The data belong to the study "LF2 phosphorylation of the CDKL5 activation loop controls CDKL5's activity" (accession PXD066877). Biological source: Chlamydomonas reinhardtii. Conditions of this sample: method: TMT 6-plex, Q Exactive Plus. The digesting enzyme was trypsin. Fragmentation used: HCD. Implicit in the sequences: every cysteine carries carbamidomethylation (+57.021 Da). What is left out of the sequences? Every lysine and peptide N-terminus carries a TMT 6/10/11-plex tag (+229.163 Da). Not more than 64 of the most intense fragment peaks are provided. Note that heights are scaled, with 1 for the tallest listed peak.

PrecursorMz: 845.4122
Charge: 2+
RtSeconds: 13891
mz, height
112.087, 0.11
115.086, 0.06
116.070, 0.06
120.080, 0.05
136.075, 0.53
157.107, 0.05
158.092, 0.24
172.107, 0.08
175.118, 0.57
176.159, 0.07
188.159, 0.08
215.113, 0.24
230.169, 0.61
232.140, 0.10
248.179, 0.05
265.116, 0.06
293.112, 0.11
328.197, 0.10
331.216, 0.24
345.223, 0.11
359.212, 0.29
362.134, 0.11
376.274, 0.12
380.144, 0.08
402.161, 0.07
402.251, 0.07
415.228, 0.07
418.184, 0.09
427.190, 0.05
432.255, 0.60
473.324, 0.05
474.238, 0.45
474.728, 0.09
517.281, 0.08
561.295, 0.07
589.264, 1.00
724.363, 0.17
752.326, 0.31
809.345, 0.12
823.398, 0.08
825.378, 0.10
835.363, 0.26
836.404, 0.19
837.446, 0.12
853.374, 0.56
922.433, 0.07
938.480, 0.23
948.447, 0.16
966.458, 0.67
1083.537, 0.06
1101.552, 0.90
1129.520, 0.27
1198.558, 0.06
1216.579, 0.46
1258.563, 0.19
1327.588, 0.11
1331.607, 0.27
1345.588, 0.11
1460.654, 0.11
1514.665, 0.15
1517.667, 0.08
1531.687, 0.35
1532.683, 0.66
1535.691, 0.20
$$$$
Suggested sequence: EDDYTLYESLGR (0.99)
Modified residues: only the fixed ones; Chemical formula: C71[13C]4H113N16[15N]O27; Bonds covered: 11 of 11; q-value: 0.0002; Species: Chlamydomonas reinhardtii
Fragment annotation: Imm-R-NH3 (112.087); Imm-Y (136.075); y1-H2O (157.107); y1-NH3 (158.092); y1 (175.118); y2-NH3 (215.113); cleaved tag (230.169); y2 (232.140); internal-YT (265.116); internal-YE (293.112); y3-NH3 (328.197); a1 (331.216); y3 (345.223); b1 (359.212); internal-DYT-H2O (362.134); internal-DYT (380.144); y4-NH3 (415.228); y4 (432.255); b2 (474.238); y5 (561.295); b3 (589.264); y6 (724.363); b4 (752.326); a5 (825.378); b5-H2O (835.363); precursor-H2O^2 (836.404); y7 (837.446); b5 (853.374); b6-H2O (948.447); b6 (966.458); y9-H2O (1083.537); y9 (1101.552); b7 (1129.520); y10 (1216.579); b8 (1258.563); b9-H2O (1327.588); y11 (1331.607); b9 (1345.588)